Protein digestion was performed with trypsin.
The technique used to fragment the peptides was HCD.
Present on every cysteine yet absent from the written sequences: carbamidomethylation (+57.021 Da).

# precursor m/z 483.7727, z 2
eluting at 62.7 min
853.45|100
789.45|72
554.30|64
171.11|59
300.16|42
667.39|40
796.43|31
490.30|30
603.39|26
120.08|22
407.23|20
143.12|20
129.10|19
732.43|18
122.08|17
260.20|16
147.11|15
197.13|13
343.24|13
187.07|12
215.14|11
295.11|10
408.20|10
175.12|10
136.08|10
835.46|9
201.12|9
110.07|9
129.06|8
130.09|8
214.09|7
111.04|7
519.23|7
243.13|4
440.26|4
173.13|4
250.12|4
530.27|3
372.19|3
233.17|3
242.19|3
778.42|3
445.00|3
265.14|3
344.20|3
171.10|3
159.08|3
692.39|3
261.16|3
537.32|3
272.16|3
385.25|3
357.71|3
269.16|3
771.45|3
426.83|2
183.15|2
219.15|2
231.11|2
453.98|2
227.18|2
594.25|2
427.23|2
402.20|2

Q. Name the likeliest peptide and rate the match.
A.
- LGEIFM[Oxidation]LK (confidence 99%)

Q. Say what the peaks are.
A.
120.08: imm(F)
129.10: y1-H2O
130.09: y1-NH3
143.12: a2
147.11: y1
159.08: internal GE-CO
171.11: b2
187.07: internal GE
215.14: internal EI-CO
233.17: internal IF-CO
242.19: y2-H2O
243.13: internal EI
260.20: y2
261.16: internal IF
272.16: a3
295.11: internal FM[Oxidation]
300.16: b3
343.24: y3-CH4SO
407.23: y3
408.20: internal IFM[Oxidation]
490.30: y4-CH4SO
554.30: y4
603.39: y5-CH4SO
667.39: y5
732.43: y6-CH4SO
778.42: y6-H2O
789.45: y7-CH4SO
796.43: y6
853.45: y7

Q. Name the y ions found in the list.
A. y1, y2, y3, y4, y5, y6 and y7.

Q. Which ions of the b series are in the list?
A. b2 and b3.